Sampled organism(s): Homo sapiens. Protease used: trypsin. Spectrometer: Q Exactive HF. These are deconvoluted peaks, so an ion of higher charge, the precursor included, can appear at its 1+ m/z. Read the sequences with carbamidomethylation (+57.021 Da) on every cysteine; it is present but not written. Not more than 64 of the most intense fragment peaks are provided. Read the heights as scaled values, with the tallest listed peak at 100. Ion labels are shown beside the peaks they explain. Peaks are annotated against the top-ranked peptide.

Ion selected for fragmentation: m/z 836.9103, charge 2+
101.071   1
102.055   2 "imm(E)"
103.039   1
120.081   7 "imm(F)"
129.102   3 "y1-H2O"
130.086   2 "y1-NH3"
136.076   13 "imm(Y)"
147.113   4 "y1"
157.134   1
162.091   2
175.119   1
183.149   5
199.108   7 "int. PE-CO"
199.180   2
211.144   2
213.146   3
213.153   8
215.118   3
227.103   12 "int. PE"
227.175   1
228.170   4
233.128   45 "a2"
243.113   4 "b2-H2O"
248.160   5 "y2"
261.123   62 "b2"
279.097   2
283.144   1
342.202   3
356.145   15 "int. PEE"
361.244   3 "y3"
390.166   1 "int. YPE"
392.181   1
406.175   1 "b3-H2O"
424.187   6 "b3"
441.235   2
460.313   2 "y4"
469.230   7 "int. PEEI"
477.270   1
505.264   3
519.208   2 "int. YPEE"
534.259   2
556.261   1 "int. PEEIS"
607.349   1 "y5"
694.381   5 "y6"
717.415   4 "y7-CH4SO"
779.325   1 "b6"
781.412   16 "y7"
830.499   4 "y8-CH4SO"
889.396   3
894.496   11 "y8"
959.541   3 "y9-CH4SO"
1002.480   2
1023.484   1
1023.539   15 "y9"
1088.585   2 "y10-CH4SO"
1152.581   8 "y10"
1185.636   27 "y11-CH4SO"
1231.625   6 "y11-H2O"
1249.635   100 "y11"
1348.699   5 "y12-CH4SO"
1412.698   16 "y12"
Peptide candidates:
1. [+42.0106]-AFYPEEISSM[+15.9949]VLTK [0.75]